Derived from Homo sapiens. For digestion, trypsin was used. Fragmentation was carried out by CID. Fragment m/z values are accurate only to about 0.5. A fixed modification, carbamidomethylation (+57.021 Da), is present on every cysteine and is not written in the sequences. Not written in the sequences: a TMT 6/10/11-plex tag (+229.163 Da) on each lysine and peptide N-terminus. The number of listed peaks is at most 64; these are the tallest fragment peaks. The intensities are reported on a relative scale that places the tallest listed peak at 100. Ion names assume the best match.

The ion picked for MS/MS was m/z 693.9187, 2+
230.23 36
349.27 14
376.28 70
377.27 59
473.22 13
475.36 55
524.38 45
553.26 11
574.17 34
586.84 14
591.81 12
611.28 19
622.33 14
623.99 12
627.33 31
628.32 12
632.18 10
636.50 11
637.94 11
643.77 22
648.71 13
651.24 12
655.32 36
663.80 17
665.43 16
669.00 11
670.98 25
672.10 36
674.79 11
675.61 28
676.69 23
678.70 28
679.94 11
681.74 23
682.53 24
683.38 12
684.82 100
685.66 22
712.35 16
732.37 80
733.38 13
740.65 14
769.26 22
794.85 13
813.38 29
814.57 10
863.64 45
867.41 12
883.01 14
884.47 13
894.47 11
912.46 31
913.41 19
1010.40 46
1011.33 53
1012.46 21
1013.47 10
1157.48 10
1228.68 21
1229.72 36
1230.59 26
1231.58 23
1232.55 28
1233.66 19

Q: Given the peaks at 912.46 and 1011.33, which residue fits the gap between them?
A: The match is valine (V): gap 98.87, residue mass 99.07.

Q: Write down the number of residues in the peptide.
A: 8 residues long.

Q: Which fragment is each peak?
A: 376.28 y(1) +K, 475.36 y(2) +V, 574.17 y(3) +V, 675.61 y(4) +T, 732.37 y(5) +G, 863.64 y(6) +M, 1010.40 y(7) +F, 524.38 b(2) +FF, 655.32 b(3) +M, 712.35 b(4) +G, 813.38 b(5) +T, 912.46 b(6) +V, 1011.33 b(7) +V, 894.47 b(6)-H2O, 349.27 a(1), 627.33 a(3), 684.82 p-H2O++, 733.38 y(5) isotope, 814.57 b(5) isotope, 913.41 b(6) isotope, 1012.46 b(7) isotope

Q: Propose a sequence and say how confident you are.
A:
1. FFMGTVVK (confidence 0.99)

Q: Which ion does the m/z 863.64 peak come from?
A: The annotation at m/z 863.64 is y(6), which stands for the last 6 residues (MGTVVK), charge 1+.

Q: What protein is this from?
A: Cytosolic phospholipase A2 (PLA2G4A, P47712), residues 372 to 379.

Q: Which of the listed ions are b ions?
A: b2, b3, b4, b5, b6 and b7.